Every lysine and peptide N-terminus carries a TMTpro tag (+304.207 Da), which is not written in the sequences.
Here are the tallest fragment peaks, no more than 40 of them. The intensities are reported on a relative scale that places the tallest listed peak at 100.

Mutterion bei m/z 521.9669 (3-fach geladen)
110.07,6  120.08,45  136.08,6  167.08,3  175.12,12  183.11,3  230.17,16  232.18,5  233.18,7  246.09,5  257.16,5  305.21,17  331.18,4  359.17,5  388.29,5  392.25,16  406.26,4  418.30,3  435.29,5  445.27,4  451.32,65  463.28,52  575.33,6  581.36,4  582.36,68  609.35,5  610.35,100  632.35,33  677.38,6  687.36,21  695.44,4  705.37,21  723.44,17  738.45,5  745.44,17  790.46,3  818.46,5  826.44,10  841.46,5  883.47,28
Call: SAFLCGVMK (confidence 99%)
Molecular formula: C58[13C]14H120N12[15N]4O17S2
Monoisotopic mass: 1562.8810 Da
Share of listed intensity explained: 68%
Bond coverage: 8 of 8
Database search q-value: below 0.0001
Order taken from the database: none
Peak assignments: imm. F (120.08) | whole tag (305.21) | b_1 (392.25) | a_2 (435.29) | b_2-H2O (445.27) | y_1 (451.32) | b_2 (463.28) | y_2 (582.36) | b_3 (610.35) | a_4 (695.44) | b_4 (723.44) | y_4 (738.45) | b_5 (826.44) | y_5 (841.46) | b_6 (883.47)

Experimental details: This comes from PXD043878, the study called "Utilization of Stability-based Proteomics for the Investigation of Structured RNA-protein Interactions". The sample was sourced from Homo sapiens. Experimental condition: strain: LNCaP; material: nuclear lysate. Protease for the digest: trypsin. Instrument: Orbitrap Exploris 480, HCD.